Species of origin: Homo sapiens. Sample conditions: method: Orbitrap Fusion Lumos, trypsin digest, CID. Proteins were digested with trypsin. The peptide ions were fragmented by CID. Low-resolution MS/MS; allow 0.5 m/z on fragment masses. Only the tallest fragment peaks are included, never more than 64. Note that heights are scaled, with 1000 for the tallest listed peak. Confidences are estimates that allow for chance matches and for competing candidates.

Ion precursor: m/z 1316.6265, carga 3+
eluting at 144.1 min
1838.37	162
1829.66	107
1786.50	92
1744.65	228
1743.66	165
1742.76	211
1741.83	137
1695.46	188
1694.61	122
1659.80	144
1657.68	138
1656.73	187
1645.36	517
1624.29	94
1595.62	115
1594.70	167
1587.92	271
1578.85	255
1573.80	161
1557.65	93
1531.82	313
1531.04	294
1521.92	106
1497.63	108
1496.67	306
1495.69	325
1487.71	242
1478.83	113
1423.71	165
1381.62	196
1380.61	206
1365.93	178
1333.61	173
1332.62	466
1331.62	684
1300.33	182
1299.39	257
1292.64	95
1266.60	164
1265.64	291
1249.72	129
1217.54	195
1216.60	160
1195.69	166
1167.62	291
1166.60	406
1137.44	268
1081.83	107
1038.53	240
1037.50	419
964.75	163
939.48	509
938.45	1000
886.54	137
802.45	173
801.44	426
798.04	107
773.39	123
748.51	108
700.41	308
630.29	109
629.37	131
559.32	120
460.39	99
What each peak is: 629.37 = y5, 700.41 = y6, 801.44 = y7, 938.45 = y8, 1037.50 = y9, 1166.60 = y10, 1265.64 = y11, 1380.61 = y12, 1495.69 = y13, 748.51 = y13(2+), 1594.70 = y14, 1741.83 = y15, 964.75 = y16(2+), 1081.83 = y18(2+), 1195.69 = y20(2+), 1423.71 = y24(2+), 1487.71 = y25(2+), 1531.04 = y26(2+), 1587.92 = y27(2+), 1645.36 = y28(2+), 1744.65 = y30(2+), 1249.72 = y32(3+), 559.32 = b5, 773.39 = b7, 886.54 = b8, 1216.60 = b11, 1331.62 = b12, 1557.65 = b14, 1656.73 = b15, 1573.80 = b27(2+), 1624.29 = b28(2+), 1659.80 = b29(2+), 1838.37 = b32(2+), 1478.83 = y25-H2O(2+), 1578.85 = y27-H2O(2+), 1217.54 = b21-H2O(2+), 802.45 = y7 isotope, 939.48 = y8 isotope, 1038.53 = y9 isotope, 1167.62 = y10 isotope, 1266.60 = y11 isotope, 1332.62 = b12 isotope, 1381.62 = y12 isotope, 1496.67 = y13 isotope, 1595.62 = y14 isotope, 1657.68 = b15 isotope
Match: VTC[+57.0215]VVVDISKDDPEVQ[+0.9840]FSWFVDDVEVHTAQTQPR isolated at M+1
How sure: very likely, 90%
PTMs: carbamidomethylation on C3 and deamidation on Q16
Theoretical neutral mass: 3945.8731 Da
Backbone bonds with an ion: 26 of 33
Precursor neutral mass: 3946.858 Da (M+1 peak)